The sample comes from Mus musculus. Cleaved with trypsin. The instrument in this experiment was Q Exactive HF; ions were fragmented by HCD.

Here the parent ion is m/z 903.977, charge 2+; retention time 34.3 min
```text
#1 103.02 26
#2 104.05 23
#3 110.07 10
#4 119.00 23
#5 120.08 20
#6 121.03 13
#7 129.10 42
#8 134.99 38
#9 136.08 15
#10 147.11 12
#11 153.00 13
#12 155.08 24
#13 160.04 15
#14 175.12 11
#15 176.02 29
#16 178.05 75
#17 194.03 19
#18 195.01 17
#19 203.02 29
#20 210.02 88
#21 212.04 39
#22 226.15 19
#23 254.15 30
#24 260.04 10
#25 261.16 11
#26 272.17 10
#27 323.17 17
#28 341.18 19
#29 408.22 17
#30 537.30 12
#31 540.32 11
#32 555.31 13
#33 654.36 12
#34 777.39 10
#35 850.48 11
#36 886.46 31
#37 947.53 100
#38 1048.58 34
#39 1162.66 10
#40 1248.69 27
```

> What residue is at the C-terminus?
Lysine [K].

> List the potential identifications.
SSMPGVSLTPPVFVFNK
Match confidence: 99%

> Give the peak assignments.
{"104.05": "imm M", "120.08": "imm F", "129.10": "y1-H2O", "147.11": "y1", "254.15": "internal-PGV", "261.16": "y2", "341.18": "internal-PGVS", "408.22": "y3", "540.32": "internal-PPVFV", "555.31": "internal-PGVSLT", "654.36": "y5", "850.48": "y7", "947.53": "y8", "1048.58": "y9", "1248.69": "y11"}

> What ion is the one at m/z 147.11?
mz=147.11; ion=y1; description=the last residue (K), charge 1+

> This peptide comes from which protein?
Transmembrane and coiled-coil domain protein 3 (Tmcc3, Q8R310), residues 186 to 202.

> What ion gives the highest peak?
The peak at m/z 947.53 comes from y8, that is, the last 8 residues (PPVFVFNK), charge 1+.

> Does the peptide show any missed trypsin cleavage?
Zero.